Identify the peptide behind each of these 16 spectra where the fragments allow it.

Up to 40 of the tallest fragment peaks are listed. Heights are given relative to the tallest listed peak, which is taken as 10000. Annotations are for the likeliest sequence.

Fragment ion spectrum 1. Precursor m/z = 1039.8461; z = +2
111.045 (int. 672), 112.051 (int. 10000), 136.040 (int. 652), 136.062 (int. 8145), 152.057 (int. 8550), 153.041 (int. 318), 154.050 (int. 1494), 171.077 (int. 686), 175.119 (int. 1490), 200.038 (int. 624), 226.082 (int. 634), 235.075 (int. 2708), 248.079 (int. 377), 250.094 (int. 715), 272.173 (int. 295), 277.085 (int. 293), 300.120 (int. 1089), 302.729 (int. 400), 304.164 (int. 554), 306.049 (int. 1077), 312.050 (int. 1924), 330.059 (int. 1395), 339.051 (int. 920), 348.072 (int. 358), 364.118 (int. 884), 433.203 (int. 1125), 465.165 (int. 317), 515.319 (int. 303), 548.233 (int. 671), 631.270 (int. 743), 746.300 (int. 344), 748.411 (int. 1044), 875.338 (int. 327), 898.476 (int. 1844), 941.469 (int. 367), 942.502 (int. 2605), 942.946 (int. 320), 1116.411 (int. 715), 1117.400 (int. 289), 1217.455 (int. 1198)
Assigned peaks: none made
Peptide call: unidentified

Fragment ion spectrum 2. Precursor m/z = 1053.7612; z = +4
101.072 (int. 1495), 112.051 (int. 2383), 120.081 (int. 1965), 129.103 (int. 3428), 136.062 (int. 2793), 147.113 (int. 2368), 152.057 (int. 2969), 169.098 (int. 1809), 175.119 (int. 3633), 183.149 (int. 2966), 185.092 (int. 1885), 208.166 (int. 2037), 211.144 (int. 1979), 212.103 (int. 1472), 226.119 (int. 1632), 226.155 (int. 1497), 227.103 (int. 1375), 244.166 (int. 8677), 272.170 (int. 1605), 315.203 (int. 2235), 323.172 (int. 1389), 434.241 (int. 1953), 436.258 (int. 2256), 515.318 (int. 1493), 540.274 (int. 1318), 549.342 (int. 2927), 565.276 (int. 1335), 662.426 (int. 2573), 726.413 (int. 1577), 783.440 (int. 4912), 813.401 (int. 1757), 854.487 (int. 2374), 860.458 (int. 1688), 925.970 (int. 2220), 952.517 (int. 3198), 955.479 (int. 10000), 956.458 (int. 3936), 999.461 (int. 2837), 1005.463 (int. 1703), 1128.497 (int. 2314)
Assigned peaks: none made
Peptide call: no reliable match

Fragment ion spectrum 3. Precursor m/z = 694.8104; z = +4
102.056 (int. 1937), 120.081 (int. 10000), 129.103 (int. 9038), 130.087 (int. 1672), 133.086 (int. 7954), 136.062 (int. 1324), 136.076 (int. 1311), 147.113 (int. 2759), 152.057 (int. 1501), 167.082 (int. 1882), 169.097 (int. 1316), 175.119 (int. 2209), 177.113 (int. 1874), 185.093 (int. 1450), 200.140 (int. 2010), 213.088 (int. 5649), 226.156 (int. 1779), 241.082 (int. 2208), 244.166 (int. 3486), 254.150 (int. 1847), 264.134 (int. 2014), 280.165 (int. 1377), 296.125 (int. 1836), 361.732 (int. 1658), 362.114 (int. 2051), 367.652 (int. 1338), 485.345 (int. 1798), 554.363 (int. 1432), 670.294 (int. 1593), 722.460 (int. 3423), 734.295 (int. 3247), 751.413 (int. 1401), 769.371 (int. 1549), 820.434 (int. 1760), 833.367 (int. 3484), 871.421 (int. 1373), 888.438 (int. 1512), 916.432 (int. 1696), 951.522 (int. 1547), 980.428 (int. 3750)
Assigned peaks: none made
Peptide call: none found

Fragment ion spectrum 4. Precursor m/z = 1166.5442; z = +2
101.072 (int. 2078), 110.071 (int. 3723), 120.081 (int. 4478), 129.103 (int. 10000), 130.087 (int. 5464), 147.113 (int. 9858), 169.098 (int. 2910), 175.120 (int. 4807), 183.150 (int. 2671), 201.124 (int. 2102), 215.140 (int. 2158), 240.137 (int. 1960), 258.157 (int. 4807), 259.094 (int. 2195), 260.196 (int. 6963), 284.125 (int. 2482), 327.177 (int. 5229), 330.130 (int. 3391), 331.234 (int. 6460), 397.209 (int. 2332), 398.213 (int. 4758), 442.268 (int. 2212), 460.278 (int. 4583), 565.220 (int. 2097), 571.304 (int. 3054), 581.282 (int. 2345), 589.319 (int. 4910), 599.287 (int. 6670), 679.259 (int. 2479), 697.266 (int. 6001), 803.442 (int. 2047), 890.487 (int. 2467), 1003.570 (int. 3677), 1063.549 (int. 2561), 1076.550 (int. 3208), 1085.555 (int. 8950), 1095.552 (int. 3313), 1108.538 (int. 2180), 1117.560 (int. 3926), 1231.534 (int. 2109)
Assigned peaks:
y1 +K 147.113
y2 +L 260.196
y3 +A 331.234
y4 +E 460.278
y5 +E 589.319
y7 +TI 803.442
y8 +S 890.487
y9 +L 1003.570
b2 +RT 258.157
b6 697.266
y1-H2O 129.103
y1-NH3 130.087
y4-H2O 442.268
y5-H2O 571.304
b3-H3PO4 327.177
b4-H3PO4 398.213
b5-H2O 565.220
b6-H3PO4 599.287
b6-H2O 679.259
b12-H3PO4 1231.534
parent-H3PO4^2 1117.560
int. LS 201.124
int. TI 215.140
int. EE 259.094
int. EEA 330.130
Peptide call: RTS[Phospho]ASNPM[Oxidation]SSVDLSTIEEALK (confidence 80%) / RT[Phospho]SASNPM[Oxidation]SSVDLSTIEEALK (confidence 20%)
The fragments leave the site open.

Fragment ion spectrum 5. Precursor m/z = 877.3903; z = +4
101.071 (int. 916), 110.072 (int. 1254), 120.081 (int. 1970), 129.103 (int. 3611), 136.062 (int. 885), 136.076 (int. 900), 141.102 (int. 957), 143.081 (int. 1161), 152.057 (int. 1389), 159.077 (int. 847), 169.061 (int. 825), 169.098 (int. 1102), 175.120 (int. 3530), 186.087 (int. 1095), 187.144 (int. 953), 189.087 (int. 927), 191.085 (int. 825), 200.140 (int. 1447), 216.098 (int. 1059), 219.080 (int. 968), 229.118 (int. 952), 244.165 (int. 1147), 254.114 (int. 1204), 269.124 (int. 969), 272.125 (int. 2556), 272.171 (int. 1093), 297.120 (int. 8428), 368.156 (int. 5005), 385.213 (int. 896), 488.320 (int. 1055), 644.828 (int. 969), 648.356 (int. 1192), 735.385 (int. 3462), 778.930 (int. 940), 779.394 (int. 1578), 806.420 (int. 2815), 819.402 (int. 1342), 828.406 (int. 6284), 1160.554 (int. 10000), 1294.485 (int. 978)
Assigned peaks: none made
Peptide call: no confident match

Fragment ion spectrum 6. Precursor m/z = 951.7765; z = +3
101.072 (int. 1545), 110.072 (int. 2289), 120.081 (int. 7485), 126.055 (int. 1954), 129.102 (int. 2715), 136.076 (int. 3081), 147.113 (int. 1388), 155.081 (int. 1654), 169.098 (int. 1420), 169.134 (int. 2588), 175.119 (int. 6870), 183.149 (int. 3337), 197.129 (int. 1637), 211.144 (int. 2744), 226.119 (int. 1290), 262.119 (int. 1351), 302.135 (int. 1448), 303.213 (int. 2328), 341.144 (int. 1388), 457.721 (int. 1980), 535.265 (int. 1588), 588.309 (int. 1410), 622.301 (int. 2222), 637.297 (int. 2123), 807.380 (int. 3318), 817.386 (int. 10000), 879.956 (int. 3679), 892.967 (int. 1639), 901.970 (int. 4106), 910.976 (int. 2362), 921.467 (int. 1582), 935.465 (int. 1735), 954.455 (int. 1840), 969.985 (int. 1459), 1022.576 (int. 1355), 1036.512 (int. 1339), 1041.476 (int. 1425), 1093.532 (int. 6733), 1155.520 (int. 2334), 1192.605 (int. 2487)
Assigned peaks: none made
Peptide call: not identified

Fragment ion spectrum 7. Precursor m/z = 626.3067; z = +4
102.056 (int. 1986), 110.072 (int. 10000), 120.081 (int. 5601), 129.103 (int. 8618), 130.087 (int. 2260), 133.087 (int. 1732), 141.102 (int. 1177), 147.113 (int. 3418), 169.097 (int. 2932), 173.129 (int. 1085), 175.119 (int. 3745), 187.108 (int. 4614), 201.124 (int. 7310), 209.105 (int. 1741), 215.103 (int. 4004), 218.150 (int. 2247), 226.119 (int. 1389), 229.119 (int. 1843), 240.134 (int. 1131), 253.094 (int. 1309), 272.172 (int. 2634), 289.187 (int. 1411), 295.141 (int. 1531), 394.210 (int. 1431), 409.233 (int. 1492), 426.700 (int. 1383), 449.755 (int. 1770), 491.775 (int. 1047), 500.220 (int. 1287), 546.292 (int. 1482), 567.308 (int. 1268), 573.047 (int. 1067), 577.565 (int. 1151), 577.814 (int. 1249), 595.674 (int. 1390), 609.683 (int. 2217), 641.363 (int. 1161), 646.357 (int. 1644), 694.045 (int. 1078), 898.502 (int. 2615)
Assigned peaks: none made
Peptide call: none found

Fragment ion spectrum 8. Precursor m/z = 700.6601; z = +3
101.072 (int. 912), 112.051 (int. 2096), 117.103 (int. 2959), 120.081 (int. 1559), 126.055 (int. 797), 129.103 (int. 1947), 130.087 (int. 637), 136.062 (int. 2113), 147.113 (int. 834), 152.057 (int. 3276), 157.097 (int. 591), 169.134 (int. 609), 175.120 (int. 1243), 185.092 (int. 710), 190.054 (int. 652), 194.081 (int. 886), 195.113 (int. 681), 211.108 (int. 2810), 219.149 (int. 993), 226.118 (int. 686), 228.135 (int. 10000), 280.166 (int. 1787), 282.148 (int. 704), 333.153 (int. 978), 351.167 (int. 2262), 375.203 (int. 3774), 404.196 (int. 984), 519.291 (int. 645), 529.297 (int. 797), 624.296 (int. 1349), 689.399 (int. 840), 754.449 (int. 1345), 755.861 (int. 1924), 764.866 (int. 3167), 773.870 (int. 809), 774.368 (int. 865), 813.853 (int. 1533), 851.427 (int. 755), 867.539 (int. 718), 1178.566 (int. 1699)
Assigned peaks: none made
Peptide call: no confident match

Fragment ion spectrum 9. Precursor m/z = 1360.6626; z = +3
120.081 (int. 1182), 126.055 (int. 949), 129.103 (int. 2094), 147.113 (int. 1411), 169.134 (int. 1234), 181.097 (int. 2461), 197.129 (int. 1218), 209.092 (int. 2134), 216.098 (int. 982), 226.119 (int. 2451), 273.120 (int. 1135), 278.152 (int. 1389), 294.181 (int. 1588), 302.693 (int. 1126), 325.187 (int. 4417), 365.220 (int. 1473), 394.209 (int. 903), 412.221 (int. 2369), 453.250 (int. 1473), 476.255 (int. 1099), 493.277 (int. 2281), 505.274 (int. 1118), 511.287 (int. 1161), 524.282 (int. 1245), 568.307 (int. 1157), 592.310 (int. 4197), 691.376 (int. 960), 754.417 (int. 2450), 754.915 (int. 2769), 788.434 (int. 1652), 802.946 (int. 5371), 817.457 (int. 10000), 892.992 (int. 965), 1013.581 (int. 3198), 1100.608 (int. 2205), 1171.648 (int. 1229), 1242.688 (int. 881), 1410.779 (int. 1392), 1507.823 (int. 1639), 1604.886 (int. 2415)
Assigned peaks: none made
Peptide call: none found

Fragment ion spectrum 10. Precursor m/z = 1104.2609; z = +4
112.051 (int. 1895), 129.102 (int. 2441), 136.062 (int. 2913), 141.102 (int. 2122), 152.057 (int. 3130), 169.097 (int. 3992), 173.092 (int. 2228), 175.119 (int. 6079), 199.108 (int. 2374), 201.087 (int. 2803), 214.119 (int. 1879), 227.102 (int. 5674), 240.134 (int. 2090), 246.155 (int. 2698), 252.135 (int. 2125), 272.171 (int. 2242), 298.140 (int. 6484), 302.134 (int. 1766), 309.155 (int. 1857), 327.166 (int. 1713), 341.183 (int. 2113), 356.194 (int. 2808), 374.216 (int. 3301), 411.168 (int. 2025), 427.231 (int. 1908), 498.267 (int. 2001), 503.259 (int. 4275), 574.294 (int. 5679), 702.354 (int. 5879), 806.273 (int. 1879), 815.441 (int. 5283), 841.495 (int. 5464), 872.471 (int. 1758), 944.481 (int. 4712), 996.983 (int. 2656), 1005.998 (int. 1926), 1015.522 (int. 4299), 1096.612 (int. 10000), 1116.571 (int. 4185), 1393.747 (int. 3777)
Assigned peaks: none made
Peptide call: no confident match

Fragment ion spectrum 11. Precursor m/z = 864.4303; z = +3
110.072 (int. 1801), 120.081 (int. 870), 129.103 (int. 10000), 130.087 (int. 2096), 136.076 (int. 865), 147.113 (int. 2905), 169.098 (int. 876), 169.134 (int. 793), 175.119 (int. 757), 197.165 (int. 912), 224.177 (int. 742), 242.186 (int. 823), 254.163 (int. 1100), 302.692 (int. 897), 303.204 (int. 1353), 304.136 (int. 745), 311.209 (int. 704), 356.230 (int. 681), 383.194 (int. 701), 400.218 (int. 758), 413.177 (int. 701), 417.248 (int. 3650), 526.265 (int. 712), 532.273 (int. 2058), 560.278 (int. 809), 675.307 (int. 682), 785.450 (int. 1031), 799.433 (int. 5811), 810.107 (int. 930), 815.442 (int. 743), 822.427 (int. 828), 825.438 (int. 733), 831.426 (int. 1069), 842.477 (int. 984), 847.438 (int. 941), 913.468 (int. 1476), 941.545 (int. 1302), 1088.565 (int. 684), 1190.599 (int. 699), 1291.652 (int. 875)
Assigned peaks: none made
Peptide call: unidentified

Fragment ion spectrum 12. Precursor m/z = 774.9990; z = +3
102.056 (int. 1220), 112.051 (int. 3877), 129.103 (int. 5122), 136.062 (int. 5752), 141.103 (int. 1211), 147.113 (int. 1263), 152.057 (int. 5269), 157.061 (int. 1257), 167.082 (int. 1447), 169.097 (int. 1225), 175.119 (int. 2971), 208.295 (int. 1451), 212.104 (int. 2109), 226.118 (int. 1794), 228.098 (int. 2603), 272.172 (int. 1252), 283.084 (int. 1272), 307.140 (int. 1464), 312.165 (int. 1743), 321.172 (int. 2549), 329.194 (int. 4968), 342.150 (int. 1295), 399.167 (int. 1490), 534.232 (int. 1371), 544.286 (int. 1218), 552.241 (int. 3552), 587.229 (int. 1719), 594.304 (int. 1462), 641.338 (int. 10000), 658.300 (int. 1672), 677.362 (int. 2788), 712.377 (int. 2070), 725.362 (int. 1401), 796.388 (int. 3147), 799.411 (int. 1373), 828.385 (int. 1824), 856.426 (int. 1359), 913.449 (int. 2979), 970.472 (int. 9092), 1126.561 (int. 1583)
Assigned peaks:
y1 +R 175.119
y3 +PG 329.194
y5 +NT 544.286
y6 +P 641.338
y6^2 321.172
y7 +A 712.377
y8 +S 799.411
y9 +G 856.426
y10 +G 913.449
y11 +G 970.472
y13 +GV 1126.561
y18^2 828.385
y3-NH3 312.165
y18-CH4SO^2 796.388
b2-H2O 157.061
b3-H2O 228.098
int. PA-CO 141.103
int. PA 169.097
int. PN 212.104
int. PPMGM[Oxidation]G 587.229
Peptide call: SSASS[Phospho]PAPPMGM[Oxidation]GVGGGSAPNTPGR (confidence 35%) / SS[Phospho]ASSPAPPMGM[Oxidation]GVGGGSAPNTPGR (confidence 15%) / SS[Phospho]ASSPAPPM[Oxidation]GMGVGGGSAPNTPGR (confidence 15%) / S[Phospho]SASSPAPPMGM[Oxidation]GVGGGSAPNTPGR (confidence 15%)
The fragments leave the site open.

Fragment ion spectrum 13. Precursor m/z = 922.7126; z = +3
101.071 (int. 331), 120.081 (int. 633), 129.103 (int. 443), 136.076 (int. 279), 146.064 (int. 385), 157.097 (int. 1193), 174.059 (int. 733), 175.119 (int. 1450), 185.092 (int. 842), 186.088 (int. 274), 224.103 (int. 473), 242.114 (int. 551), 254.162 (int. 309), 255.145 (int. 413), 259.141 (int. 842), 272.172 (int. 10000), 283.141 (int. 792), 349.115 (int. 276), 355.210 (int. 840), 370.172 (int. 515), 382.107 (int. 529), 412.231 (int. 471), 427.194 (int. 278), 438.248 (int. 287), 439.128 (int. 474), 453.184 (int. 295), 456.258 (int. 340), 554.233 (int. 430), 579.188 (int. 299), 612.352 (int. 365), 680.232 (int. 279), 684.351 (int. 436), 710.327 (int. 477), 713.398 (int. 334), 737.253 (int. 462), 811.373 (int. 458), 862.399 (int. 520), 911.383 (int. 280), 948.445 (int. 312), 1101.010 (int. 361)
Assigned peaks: none made
Peptide call: no confident match

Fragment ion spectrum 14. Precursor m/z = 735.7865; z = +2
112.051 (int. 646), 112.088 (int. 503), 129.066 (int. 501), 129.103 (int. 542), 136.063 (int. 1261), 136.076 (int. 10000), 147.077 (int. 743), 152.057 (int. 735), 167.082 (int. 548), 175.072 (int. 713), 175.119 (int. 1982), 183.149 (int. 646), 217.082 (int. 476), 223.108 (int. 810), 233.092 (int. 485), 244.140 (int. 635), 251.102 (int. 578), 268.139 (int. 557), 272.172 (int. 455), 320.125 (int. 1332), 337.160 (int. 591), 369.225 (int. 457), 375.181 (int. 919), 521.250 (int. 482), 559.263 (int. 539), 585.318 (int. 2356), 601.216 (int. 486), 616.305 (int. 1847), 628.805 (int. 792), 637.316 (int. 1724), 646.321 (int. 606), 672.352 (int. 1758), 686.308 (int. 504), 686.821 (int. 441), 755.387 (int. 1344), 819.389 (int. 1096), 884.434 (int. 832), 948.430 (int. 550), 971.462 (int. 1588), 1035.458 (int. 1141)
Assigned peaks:
y1 +R 175.119
b2 +SS 175.072
y2-H3PO4 244.140
y3-H3PO4 375.181
y5-H3PO4 585.318
y6-H3PO4 672.352
y7-H3PO4 819.389
y8-H3PO4 948.430
y9-H3PO4 1035.458
b3-H2O 320.125
a2 147.077
parent-H3PO4^2 686.821
int. SE 217.082
int. SY-CO 223.108
int. SY-H2O 233.092
int. SY 251.102
immonium R-NH3 112.088
immonium Y 136.076
Peptide call: SSYSEM[Oxidation]SPLMS[Phospho]R (confidence 98%)

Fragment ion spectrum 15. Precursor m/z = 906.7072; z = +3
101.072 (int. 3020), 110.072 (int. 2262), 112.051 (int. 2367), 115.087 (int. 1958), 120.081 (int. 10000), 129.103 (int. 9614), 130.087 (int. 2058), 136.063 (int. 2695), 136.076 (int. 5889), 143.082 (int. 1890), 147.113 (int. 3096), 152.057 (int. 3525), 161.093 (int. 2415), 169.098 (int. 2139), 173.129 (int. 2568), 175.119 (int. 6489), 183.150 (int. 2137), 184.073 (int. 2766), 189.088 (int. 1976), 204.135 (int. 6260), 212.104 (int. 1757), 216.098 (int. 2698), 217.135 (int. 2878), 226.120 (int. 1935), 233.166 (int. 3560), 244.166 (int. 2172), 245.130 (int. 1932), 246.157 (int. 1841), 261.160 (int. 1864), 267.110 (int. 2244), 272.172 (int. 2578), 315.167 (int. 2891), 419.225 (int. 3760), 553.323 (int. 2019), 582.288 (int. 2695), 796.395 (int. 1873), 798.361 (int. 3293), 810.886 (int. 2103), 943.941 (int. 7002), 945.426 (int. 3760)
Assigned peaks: none made
Peptide call: none found

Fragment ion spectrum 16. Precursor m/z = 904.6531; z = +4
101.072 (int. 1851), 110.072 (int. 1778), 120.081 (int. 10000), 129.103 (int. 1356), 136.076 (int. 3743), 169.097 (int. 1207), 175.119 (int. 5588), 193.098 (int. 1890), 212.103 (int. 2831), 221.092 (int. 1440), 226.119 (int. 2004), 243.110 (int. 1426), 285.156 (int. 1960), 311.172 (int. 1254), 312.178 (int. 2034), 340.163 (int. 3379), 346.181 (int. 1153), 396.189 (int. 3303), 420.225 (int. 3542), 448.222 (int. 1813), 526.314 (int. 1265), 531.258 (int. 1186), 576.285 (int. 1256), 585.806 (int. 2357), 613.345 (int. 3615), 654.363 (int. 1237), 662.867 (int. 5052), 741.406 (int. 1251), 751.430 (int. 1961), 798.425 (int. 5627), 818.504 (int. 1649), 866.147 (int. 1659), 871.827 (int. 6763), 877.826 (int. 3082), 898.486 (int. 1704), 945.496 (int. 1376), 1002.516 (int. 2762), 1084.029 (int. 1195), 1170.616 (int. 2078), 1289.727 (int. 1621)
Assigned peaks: none made
Peptide call: not identified

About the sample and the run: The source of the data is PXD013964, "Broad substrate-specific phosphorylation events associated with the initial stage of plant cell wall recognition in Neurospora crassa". The analysed material came from Neurospora crassa. Acquisition instrument: Q Exactive.